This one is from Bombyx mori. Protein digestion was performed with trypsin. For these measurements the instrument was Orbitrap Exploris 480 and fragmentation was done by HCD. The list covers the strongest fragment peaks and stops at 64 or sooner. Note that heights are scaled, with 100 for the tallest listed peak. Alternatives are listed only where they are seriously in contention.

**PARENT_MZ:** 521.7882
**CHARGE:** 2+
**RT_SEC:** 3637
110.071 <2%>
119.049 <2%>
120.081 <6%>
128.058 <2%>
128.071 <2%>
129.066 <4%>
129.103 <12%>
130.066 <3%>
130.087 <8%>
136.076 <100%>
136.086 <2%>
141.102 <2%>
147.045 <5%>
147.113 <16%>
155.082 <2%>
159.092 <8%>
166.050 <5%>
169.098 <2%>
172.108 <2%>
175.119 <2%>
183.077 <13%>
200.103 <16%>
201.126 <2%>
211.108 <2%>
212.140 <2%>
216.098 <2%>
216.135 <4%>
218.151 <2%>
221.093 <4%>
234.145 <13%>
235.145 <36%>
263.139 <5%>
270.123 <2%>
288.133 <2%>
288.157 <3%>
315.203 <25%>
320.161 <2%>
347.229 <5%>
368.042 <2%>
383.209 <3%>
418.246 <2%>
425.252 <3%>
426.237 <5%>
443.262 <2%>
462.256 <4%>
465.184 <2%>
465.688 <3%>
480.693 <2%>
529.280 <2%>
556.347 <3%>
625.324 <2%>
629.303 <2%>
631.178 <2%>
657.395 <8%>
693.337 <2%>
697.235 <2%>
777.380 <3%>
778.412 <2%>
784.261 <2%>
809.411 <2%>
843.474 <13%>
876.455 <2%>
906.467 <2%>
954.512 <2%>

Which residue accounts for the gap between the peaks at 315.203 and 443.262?
With a residue mass of 128.059, glutamine (Q) matches the gap of 128.059.

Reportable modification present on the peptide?
No, there is none to report.

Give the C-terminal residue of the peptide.
Lysine [K].

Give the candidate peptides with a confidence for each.
AQWTLQPAK
ID confidence: near certain, 99%

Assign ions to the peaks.
y1-18: 129.103
y1-17: 130.087
y1: 147.113
Imm-W: 159.092
a2: 172.108
b2-17: 183.077
b2: 200.103
y2-17: 201.126
y2: 218.151
y3: 315.203
y4-18: 425.252
y4-17: 426.237
y4: 443.262
QWTL internal: 529.280
y5: 556.347
y6: 657.395
y7: 843.474
y8-17: 954.512

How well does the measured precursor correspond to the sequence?
Error in ppm: +1.1 (calculated m/z 521.7876).